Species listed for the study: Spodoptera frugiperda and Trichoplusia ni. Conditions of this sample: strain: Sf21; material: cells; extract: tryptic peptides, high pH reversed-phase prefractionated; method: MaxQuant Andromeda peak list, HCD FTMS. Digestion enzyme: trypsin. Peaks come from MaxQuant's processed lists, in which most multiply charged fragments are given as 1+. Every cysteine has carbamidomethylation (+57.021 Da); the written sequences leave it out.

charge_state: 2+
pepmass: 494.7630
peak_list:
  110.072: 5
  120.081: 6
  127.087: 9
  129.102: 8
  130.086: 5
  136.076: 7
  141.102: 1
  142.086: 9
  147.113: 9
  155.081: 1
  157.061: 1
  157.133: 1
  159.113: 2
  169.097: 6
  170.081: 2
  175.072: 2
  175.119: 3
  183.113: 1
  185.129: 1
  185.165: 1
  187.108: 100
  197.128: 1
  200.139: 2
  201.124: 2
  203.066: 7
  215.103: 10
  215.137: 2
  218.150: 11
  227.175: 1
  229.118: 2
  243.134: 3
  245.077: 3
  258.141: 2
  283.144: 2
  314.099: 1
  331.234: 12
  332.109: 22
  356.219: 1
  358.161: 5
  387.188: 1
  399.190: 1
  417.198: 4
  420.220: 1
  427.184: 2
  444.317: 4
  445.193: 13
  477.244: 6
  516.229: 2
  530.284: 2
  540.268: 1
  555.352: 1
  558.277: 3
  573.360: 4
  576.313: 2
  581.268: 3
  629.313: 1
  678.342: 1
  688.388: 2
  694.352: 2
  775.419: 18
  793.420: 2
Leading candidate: IDLEIEEK
P(correct): 0.90
Alternative assignments: none
PTMs: none | Molecular formula: C43H73N9O17 | Error: -1.0 ppm | Bonds covered: 2 of 7 | Order not shown by the fragments: I1-D2, L3-E7
Fragment ions:
147.113  y1
229.118  b2
129.102  y1-H2O
130.086  y1-NH3
258.141  y2-H2O
387.188  y3-H2O
629.313  y5-H2O
201.124  a2